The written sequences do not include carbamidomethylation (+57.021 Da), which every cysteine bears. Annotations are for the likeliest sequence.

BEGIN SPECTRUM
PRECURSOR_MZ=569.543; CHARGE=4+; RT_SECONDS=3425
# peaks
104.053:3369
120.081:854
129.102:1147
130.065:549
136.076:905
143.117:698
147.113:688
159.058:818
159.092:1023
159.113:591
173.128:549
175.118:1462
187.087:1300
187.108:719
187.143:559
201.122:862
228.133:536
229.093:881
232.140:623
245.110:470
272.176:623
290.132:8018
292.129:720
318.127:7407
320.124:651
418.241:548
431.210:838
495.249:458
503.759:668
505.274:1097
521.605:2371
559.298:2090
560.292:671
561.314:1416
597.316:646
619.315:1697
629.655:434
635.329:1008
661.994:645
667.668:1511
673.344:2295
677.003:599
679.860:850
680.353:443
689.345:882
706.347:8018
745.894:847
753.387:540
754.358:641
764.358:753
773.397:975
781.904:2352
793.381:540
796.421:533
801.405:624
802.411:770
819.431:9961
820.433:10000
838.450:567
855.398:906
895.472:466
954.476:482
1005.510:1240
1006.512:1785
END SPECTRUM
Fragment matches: 175.118 = y1 +R | 679.860 = y11^2 | 753.387 = y12^2 +F | 781.904 = y13^2 +G | 521.605 = y13^3 | 838.450 = y14^2 +L | 559.298 = y14^3 | 895.472 = y15^2 +N | 597.316 = y15^3 | 635.329 = y16^3 +N | 673.344 = y17^3 +N | 773.397 = y13-NH3^2 | 120.081 = immonium F
Potential peptides: {"SGINNNLGFTEADRVENIRR": 0.90}
Modifications: none | Calculated monoisotopic mass: 2274.1465 Da | Share of listed intensity explained: 17% | Bond coverage: 8 of 19 | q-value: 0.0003 | Protein's organism: Bacteroides intestinalis | Precursor neutral mass: 2274.143 Da | Order not fixed by the main ion series: S1-I3, T10-R19
Apparently also in the isolation window: MWLSNSSVGR (2+, m/z 568.78): 232.140 = y2 | 318.127 = b2 | 418.241 = y4 | 431.210 = b3 | 505.274 = y5 | 619.315 = y6 | 706.347 = y7 | 819.431 = y8 | 1005.510 = y9

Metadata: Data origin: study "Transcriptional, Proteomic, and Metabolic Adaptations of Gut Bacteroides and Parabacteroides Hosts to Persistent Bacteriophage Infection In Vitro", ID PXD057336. The proteins were cleaved with trypsin. The mass spectrometer used was Orbitrap Exploris 480, with HCD as the fragmentation method.